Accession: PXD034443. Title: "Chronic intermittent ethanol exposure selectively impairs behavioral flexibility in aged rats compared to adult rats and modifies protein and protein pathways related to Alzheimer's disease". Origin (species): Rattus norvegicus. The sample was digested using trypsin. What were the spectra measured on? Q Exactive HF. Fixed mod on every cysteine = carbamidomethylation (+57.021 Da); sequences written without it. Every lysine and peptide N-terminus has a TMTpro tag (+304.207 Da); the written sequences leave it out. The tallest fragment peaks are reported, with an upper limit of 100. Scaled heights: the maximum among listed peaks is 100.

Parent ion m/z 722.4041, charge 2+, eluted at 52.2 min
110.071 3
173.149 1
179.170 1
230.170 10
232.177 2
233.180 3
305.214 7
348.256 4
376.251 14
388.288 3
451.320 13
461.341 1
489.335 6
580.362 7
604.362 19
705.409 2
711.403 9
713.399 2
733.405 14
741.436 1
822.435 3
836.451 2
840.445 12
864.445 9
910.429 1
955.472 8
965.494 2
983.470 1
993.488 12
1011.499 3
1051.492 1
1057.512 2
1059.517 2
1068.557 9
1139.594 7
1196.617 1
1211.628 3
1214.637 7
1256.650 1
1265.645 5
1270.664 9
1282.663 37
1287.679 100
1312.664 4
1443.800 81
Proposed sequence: ALDEMEK, very strong
Theoretical neutral mass: 1442.7936 Da
Interpreted peaks: 451.320 y1; 580.362 y2; 711.403 y3; 840.445 y4; 955.472 y5; 1068.557 y6; 376.251 b1; 489.335 b2; 604.362 b3; 733.405 b4; 864.445 b5; 993.488 b6; 822.435 y4-18; 348.256 a1; 461.341 a2; 705.409 a4; 836.451 a5; 965.494 a6; 713.399 precursor-18^2; 1443.800 precursor; 305.214 cleaved tag